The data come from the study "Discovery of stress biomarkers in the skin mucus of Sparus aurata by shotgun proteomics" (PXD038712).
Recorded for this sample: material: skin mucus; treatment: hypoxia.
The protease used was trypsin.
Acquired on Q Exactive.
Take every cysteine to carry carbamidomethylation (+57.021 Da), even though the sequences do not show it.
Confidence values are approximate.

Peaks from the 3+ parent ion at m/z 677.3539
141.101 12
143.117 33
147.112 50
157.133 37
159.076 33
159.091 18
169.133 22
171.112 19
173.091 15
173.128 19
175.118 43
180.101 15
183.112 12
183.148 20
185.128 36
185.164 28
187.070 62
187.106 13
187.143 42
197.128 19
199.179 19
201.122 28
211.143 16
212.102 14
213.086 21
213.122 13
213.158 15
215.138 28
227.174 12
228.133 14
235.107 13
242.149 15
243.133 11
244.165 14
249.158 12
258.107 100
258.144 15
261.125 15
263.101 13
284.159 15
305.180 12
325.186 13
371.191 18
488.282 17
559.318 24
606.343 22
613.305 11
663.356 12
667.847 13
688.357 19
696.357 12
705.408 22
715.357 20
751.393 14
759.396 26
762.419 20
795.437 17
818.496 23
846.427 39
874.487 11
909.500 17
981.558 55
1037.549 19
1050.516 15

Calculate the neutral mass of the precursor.
2029.040 Da, found by subtracting 1.00728 from the m/z and multiplying the difference by 3.

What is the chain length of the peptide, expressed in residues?
Peptide length = 20 residues.

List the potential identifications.
IGAAHNVVFAGFSAEALAER
Estimated confidence: secure, 99%

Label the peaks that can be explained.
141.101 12 unknown
143.117 33 a2
147.112 50 unknown
157.133 37 unknown
159.076 33 unknown
159.091 18 unknown
169.133 22 unknown
171.112 19 b2
173.091 15 unknown
173.128 19 unknown
175.118 43 y1
180.101 15 unknown
183.112 12 unknown
183.148 20 unknown
185.128 36 unknown
185.164 28 unknown
187.070 62 unknown
187.106 13 unknown
187.143 42 unknown
197.128 19 unknown
199.179 19 unknown
201.122 28 unknown
211.143 16 unknown
212.102 14 unknown
213.086 21 unknown
213.122 13 unknown
213.158 15 unknown
215.138 28 unknown
227.174 12 unknown
228.133 14 unknown
235.107 13 unknown
242.149 15 b3
243.133 11 unknown
244.165 14 unknown
249.158 12 unknown
258.107 100 unknown
258.144 15 unknown
261.125 15 unknown
263.101 13 unknown
284.159 15 unknown
305.180 12 unknown
325.186 13 unknown
371.191 18 unknown
488.282 17 y4
559.318 24 y5
606.343 22 unknown
613.305 11 unknown
663.356 12 b7
667.847 13 unknown
688.357 19 y6
696.357 12 unknown
705.408 22 unknown
715.357 20 unknown
751.393 14 unknown
759.396 26 y7
762.419 20 b8
795.437 17 unknown
818.496 23 unknown
846.427 39 y8
874.487 11 unknown
909.500 17 unknown
981.558 55 unknown
1037.549 19 b11
1050.516 15 y10
Further peaks fit a co-eluting peptide: DAAIYLVTSLASK, charge 2, m/z 676.38; its peaks: y1 147.11, b2 187.07, b3 258.11, y3 305.18, b4 371.19, y6 606.34, y7 705.41, y8 818.50, y9 981.56